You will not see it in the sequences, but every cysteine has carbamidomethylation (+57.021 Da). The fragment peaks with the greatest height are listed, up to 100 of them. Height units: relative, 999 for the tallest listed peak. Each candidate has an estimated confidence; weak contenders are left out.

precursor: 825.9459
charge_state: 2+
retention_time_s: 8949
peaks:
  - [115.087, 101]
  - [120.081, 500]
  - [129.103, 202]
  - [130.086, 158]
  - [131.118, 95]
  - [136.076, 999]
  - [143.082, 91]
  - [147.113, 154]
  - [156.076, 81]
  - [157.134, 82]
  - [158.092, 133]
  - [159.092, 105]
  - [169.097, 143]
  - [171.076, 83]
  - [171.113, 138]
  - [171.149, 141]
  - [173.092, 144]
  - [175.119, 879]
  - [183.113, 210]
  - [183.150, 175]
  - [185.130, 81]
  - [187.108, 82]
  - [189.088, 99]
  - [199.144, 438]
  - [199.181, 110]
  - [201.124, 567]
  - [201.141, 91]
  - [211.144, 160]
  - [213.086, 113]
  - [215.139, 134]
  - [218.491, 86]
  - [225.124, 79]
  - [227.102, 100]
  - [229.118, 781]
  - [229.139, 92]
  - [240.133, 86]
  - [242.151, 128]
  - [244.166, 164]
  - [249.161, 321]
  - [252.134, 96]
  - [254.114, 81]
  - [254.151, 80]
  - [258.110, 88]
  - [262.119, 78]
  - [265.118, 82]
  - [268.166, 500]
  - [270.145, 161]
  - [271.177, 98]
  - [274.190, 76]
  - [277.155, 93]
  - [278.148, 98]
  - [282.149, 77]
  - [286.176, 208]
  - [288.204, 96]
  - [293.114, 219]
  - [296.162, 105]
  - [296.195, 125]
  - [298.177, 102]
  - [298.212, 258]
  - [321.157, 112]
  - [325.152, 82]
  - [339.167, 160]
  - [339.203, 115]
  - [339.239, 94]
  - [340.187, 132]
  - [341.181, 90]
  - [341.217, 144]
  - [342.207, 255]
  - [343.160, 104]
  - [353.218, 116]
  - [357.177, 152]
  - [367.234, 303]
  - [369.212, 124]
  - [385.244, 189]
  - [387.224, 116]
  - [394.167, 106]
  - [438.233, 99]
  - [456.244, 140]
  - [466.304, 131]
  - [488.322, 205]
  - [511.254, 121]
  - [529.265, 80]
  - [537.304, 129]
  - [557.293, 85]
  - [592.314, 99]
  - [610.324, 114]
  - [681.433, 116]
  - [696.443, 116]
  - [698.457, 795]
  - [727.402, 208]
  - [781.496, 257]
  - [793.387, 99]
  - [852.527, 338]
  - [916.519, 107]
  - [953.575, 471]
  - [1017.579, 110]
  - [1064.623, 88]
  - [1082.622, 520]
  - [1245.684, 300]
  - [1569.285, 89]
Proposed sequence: LDLYETAM[Oxidation]PISLIR, probability 99%
PTMs: oxidation on M8; Theoretical neutral mass: 1649.8698 Da; Explained intensity: 39%; Backbone bonds with an ion: 8 of 13; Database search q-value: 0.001; Stretches of unproven order: L1-D2, Y4-E5, A7-M8, P9-I10, S11-L12
Annotated peaks:
y1 +R 175.119
y2 +I 288.204
y4 +SL 488.322
y6 +PI 698.457
y8 +AM[Oxidation] 916.519
y9 +T 1017.579
b2 +LD 229.118
b3 +L 342.207
y1-17 158.092
y2-17 271.177
y6-17 681.433
y7-64 781.496
y8-64 852.527
y9-64 953.575
y10-64 1082.622
y11-64 1245.684
a2 201.124
int(PIS) 298.177
imm Y 136.076

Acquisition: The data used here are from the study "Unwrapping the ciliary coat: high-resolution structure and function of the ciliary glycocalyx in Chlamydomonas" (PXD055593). Species of origin: Chlamydomonas reinhardtii. Recorded for this sample: strain: M32; genotype: wild type; material: isolated cilia. Enzyme: trypsin. Peptides were fragmented with HCD and the spectra were recorded on Q Exactive HF.